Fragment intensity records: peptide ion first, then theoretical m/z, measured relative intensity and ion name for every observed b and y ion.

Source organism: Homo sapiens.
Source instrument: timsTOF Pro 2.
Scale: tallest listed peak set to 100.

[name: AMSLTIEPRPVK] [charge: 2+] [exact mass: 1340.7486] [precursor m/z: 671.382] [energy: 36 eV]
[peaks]
1. 1139.678 (100) y10
2. 725.430 (75) y6
3. 939.562 (66) y8
4. 596.388 (61) y5
5. 838.515 (60) y7
6. 1270.719 (59) y11
7. 746.375 (44) b7
END

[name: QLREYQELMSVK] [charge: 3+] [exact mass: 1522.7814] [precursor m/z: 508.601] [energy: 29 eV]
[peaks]
1. 464.254 (100) y4
2. 333.213 (88) y3
3. 641.827 (87) y10^2
4. 698.369 (81) y11^2
5. 577.338 (77) y5
6. 409.711 (69) b6^2
7. 690.357 (67) b5
8. 947.458 (66) b7
9. 706.380 (61) y6
10. 818.416 (53) b6
11. 345.682 (52) b5^2
12. 246.181 (49) y2
13. 398.251 (46) b3
14. 527.294 (41) b4
15. 474.233 (41) b7^2
16. 997.502 (41) y8
17. 834.439 (34) y7
18. 639.811 (27) b10^2
19. 1278.615 (17) b10
END

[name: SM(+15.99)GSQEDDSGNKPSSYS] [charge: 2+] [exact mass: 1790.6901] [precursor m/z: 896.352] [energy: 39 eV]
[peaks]
1. 636.229 (100) b6
2. 540.230 (59) y5
3. 668.325 (56) y6
4. 839.389 (55) y8
5. 1557.630 (55) y15
6. 782.368 (54) y7
7. 1041.448 (52) y10
8. 866.283 (51) b8
9. 1349.527 (48) b13
10. 1285.518 (19) y12
END

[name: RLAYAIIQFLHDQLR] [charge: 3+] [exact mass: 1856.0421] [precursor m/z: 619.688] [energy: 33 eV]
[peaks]
1. 668.347 (100) y5
2. 801.498 (74) b7
3. 688.414 (70) b6
4. 334.677 (69) y5^2
5. 416.262 (65) y3
6. 528.783 (62) y8^2
7. 575.330 (60) b5
8. 531.289 (57) y4
9. 401.253 (53) b7^2
10. 504.293 (51) b4
11. 928.500 (51) y7
12. 929.557 (50) b8
13. 1076.625 (45) b9
14. 1189.709 (36) b10
15. 1056.558 (29) y8
16. 781.432 (23) y6
17. 1169.643 (15) y9
END

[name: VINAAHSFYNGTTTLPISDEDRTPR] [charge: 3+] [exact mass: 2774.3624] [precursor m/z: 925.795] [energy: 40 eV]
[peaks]
1. 387.199 (100) y6^2
2. 1085.524 (84) y19^2
3. 1154.054 (45) y20^2
4. 606.336 (44) b6
5. 1117.542 (36) b10
6. 644.347 (31) y5
7. 1042.008 (29) y18^2
8. 327.203 (26) b3
9. 1185.586 (15) y10
END

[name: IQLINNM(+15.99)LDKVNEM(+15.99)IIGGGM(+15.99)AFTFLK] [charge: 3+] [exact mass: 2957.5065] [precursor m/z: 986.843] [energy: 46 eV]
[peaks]
1. 1058.545 (100) y19^2
2. 242.150 (53) b2
3. 407.265 (48) y3
4. 1417.722 (46) y13
5. 901.463 (45) b15^2
6. 1044.518 (44) y10
7. 468.318 (42) b4
8. 1541.799 (42) b13
9. 1246.105 (42) y22^2
10. 1276.631 (42) b23^2
11. 355.234 (41) b3
12. 655.381 (40) y5
13. 987.497 (39) y9
14. 706.882 (36) b12^2
15. 843.439 (32) b7
16. 1302.647 (32) y23^2
17. 635.847 (30) y12^2
18. 1688.835 (29) b14
19. 1157.602 (29) y11
20. 1071.550 (28) b9
21. 1270.686 (25) y12
22. 1660.807 (21) y15
23. 726.419 (16) y6
24. 1298.714 (16) b11
25. 844.921 (9) b14^2
END

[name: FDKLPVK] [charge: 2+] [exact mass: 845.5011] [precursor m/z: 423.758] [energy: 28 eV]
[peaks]
1. 504.282 (100) b4
2. 699.440 (41) y6
3. 343.234 (34) y3
4. 584.413 (32) y5
5. 700.403 (11) b6
END

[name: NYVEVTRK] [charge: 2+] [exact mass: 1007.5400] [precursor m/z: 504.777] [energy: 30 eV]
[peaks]
1. 731.441 (100) y6
2. 503.330 (93) y4
3. 278.114 (81) b2
4. 377.182 (75) b3
5. 303.214 (71) y2
6. 404.262 (61) y3
7. 632.373 (57) y5
8. 894.504 (54) y7
9. 862.442 (14) b7
END

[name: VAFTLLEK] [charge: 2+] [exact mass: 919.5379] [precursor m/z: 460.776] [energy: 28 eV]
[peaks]
1. 603.371 (100) y5
2. 750.440 (88) y6
3. 821.477 (59) y7
4. 502.324 (55) y4
5. 389.239 (47) y3
6. 419.229 (31) b4
END

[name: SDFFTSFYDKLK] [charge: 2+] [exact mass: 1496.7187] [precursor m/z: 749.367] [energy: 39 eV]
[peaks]
1. 497.203 (100) b4
2. 666.382 (87) y5
3. 388.292 (74) y3
4. 350.135 (66) b3
5. 1001.530 (64) y8
6. 1295.667 (51) y10
7. 813.451 (47) y6
8. 685.283 (42) b6
9. 900.483 (39) y7
10. 1148.599 (19) y9
END

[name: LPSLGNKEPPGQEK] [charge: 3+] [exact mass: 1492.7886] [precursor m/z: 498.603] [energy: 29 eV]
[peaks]
1. 328.174 (100) y6^2
2. 655.341 (78) y6
3. 558.288 (77) y5
4. 642.333 (64) y12^2
5. 598.817 (46) y11^2
6. 1083.543 (44) y10
7. 690.859 (36) y13^2
END

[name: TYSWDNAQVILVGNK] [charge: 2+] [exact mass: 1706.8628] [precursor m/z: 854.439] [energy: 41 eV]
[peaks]
1. 417.246 (100) y4
2. 318.177 (70) y3
3. 653.257 (61) b5
4. 742.482 (57) y7
5. 870.541 (48) y8
6. 1390.700 (37) b12
7. 643.414 (36) y6
8. 530.330 (32) y5
9. 838.337 (32) b7
10. 941.578 (32) y9
11. 1170.648 (31) y11
12. 538.230 (19) b4
13. 1055.621 (5) y10
END

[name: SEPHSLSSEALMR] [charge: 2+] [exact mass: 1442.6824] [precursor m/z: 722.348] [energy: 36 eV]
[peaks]
1. 793.387 (100) y7
2. 619.323 (87) y5
3. 490.281 (81) y4
4. 706.355 (74) y6
5. 993.503 (71) y9
6. 451.194 (70) b4
7. 906.471 (70) y8
8. 1130.562 (68) y10
9. 1025.453 (61) b10
10. 538.226 (59) b5
11. 738.342 (56) b7
12. 651.310 (52) b6
13. 1227.615 (34) y11
END